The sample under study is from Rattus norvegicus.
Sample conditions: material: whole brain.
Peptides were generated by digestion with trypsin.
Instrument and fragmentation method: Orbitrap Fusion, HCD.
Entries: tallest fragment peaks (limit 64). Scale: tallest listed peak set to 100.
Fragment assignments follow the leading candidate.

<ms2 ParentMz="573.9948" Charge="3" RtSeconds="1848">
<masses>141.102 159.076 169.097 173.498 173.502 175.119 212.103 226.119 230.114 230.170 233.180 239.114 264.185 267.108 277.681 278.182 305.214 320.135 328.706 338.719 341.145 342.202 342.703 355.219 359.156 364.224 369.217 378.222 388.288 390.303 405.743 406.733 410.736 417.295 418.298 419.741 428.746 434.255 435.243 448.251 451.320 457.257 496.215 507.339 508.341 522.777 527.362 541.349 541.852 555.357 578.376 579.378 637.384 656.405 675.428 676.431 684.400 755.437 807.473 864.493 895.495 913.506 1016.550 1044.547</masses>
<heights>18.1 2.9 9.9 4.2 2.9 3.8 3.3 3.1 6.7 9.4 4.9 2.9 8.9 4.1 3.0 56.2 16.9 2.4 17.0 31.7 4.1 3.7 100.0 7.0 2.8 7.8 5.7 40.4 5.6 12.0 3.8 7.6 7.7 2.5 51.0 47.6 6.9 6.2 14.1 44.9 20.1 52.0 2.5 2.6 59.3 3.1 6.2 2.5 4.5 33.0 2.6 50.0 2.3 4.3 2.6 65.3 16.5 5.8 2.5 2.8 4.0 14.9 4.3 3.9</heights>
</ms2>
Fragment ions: 451.320: y_1+ +K[TMTpro], 508.341: y_2+ +G, 579.378: y_3+ +A, 676.431: y_4+ +P, 338.719: y_4++, 807.473: y_5+ +M, 864.493: y_6+ +G, 418.298: b_1+ +[TMTpro]-I, 555.357: b_2+ +H, 278.182: b_2++, 684.400: b_3+ +E, 342.703: b_3++, 755.437: b_4+ +A, 378.222: b_4++, 428.746: b_5++ +T, 913.506: b_6+ +G, 457.257: b_6++, 1044.547: b_7+ +M, 522.777: b_7++, 369.217: b_4-H2O++, 419.741: b_5-H2O++, 895.495: b_6-H2O+, 448.251: b_6-H2O++, 390.303: a_1+, 527.362: a_2+, 656.405: a_3+, 1016.550: a_7+, 141.102: internal-PA-CO, 159.076: internal-TG, 169.097: internal-PA, 212.103: internal-ATG-H2O, 226.119: internal-PAG, 230.114: internal-ATG, 239.114: internal-HE-CO, 267.108: internal-HE, 359.156: internal-EATG, 305.214: intact tag
Assignment: [TMTpro]-IHEATGMPAGK[TMTpro] [99%]
Mods: a TMTpro tag on the N-terminus and a TMTpro tag on K11
Calculated mass: 1718.9635 Da
Precursor error: -0.5 ppm
Explained intensity: 85%
Cleavages seen: 10 of 10